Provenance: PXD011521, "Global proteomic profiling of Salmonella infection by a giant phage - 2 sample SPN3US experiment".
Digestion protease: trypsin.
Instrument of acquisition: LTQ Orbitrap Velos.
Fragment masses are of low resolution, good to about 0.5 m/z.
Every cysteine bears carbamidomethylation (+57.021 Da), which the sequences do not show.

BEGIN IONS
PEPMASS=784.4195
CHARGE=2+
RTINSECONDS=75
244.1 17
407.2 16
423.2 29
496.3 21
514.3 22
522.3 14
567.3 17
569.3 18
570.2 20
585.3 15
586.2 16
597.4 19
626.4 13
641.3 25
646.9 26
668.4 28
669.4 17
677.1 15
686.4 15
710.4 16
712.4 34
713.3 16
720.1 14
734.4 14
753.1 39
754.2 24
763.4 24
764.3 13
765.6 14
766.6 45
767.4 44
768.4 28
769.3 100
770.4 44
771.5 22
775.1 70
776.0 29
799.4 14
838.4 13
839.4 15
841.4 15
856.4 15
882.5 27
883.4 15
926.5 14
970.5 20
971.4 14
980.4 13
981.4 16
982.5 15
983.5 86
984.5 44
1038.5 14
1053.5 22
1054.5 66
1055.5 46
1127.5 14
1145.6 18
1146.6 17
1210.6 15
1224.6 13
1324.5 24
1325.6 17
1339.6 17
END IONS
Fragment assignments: no assignments
Interpretation: unidentified
Measured neutral mass: 1566.824 Da